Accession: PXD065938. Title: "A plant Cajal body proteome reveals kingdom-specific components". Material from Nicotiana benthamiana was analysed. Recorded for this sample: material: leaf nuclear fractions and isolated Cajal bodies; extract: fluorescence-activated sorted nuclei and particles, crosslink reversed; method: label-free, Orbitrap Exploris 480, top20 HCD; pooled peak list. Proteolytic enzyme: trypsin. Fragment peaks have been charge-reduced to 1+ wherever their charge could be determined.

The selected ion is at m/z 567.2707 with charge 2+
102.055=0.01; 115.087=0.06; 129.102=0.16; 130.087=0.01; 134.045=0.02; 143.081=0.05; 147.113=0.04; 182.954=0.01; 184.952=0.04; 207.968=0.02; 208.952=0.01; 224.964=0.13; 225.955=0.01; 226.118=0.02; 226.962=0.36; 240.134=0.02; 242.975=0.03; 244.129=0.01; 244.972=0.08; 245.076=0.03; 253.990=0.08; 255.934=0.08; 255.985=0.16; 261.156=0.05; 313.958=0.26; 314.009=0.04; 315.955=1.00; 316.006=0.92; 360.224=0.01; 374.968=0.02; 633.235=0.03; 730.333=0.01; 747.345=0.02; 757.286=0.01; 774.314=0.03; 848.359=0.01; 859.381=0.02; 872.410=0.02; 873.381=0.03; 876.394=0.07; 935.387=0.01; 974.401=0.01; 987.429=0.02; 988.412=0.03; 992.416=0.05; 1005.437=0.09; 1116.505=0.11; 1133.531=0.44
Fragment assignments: 1133.531: prec | 129.102: y1-18 | 1005.437: y8 | 876.394: y7 | 261.156: y2 | 147.113: y1 | 774.314: b6 | 873.381: b7 | 988.412: y8-17 | 747.345: y6 | 240.134: b2-18 | 987.429: b8 | 360.224: y3 | 102.055: E immonium | 130.087: y1-17 | 244.129: y2-17 | 757.286: b6-17
First choice: KEEEEEVNK - 0.90
Modified residues: none
Error: +1.8 ppm
Cleavages seen: 6 of 8
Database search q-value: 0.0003
Source protein: DNA ligase 1-like (LOC104223389, A0A1U7W3E8)
Measured neutral mass: 1132.527 Da
Stretches of unproven order: none